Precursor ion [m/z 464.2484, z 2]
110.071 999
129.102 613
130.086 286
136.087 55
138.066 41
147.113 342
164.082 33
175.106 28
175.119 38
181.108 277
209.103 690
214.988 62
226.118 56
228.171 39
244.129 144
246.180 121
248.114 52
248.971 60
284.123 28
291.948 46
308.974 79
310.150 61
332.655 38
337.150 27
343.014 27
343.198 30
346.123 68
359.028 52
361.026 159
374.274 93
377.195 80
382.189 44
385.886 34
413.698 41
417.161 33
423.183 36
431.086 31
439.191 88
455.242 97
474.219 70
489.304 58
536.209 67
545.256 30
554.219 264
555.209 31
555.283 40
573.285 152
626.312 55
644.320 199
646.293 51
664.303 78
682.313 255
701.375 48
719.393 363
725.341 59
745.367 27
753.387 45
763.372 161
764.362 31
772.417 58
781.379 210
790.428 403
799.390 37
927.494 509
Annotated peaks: 110.07: immonium H, 129.10: y1-H2O, 130.09: y1-NH3, 147.11: y1, 228.17: y2-H2O, 246.18: y2, 332.66: b5-H2O^2, 374.27: y3, 382.19: b6-H2O^2, 455.24: precursor-H2O^2, 536.21: b4-H2O, 554.22: b4, 664.30: b5-H2O, 682.31: b5, 753.39: a6, 763.37: b6-H2O, 764.36: b6-NH3, 781.38: b6, 790.43: y6
Candidate: HC[+57.0215]QQKVK
Confidence: 0.60
Other possibilities: none in contention
Observed mass: 926.482 Da

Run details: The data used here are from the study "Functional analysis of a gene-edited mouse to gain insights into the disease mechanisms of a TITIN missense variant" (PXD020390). The sample derives from Mus musculus. Sample details: material: heart. For digestion, trypsin was used. For these measurements the instrument was Q Exactive.